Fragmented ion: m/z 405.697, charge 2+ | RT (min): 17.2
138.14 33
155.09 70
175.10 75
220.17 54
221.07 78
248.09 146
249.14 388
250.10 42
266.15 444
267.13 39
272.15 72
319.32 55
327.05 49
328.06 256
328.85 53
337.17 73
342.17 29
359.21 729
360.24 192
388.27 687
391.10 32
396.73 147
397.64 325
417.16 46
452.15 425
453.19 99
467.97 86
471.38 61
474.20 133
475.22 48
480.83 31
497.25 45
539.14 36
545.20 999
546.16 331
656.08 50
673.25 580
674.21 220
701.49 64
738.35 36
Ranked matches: {"HQADSPR": 0.99}
Modifications: none
Elemental formula: C32H51N13O12
Cleavages seen: 6 of 6
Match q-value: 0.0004
Measured neutral mass: 809.379 Da
Residues whose order the peaks leave open: none
Peak annotations: 175.10: y1 | 248.09: b2-H2O | 249.14: b2-NH3 | 266.15: b2 | 272.15: y2 | 328.06: y6-H2O^2 | 337.17: b3 | 342.17: y3-NH3 | 359.21: y3 | 360.24: y3+i | 396.73: precursor-H2O^2 | 397.64: precursor-NH3^2 | 452.15: b4 | 453.19: b4+i | 474.20: y4 | 475.22: y4+i | 539.14: b5 | 545.20: y5 | 546.16: y5+i | 673.25: y6 | 674.21: y6+i

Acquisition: Source organism: Mus musculus. Sample conditions: treatment: pulsed SILAC heavy lysine diet. The digesting enzyme was trypsin. For these spectra the fragmentation method was CID. Low-resolution MS/MS; allow 0.5 m/z on fragment masses.